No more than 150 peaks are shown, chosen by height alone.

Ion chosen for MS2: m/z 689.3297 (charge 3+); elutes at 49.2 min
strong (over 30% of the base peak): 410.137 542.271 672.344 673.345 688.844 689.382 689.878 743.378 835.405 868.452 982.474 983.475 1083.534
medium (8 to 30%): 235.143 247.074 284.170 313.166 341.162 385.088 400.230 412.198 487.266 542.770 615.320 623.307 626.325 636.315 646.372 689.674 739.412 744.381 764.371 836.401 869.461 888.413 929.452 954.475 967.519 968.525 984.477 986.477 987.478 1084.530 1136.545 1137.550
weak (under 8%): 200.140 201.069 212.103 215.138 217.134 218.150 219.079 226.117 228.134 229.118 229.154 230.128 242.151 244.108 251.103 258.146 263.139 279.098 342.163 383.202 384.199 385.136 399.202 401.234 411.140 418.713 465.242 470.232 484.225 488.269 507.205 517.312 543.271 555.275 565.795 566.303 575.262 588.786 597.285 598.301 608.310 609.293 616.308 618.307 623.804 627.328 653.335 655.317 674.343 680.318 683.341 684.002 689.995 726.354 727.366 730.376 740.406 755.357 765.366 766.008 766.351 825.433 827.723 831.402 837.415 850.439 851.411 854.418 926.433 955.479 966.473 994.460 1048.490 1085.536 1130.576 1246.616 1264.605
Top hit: GAVEAAHQAFPGWAGQSPGAR selected as M+1
Confidence in the match: 90%
Molecular formula: C91H133N29O27 | Protein match: Aldehyde dehydrogenase family 16 member A1 (ALDH16A1, Q8IZ83) | Location: 568-588 | Measured neutral mass: 2064.967 Da (M+1 peak) | Stretches of unproven order: G1-V3, E4-H7, P18-R21
Matched peaks: 400.230: y4, 487.266: y5, 615.320: y6, 672.344: y7, 743.378: y8, 929.452: y9, 986.477: y10, 1083.534: y11, 542.271: y11 2+, 228.134: b3, 636.315: b7, 764.371: b8, 835.405: b9, 982.474: b10, 1136.545: b12, 383.202: y4-NH3, 470.232: y5-NH3, 598.301: y6-NH3, 655.317: y7-NH3, 726.354: y8-NH3, 618.307: b7-H2O, 200.140: a3, 954.475: a10, 226.117: int. PGA, 229.118: int. VE, 244.108: int. GW, 341.162: int. PGW, 412.198: int. PGWA, 342.163: int. PGW iso1, 401.234: y4 iso1, 488.269: y5 iso1, 542.770: y11 2+ iso1, 543.271: y11 2+ iso2, 673.345: y7 iso1, 674.343: y7 iso2, 744.381: y8 iso1, 836.401: b9 iso1, 955.479: a10 iso1, 983.475: b10 iso1, 984.477: b10 iso2, 987.478: y10 iso1, 1084.530: y11 iso1, 1085.536: y11 iso2, 1137.550: b12 iso1

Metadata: Source organism: Homo sapiens. Recorded for this sample: material: cell lysate tryptic digest; method: 1D RP UHPLC-MS/MS, 90 min gradient. The peptides result from digestion with trypsin. Fragmentation technique: HCD.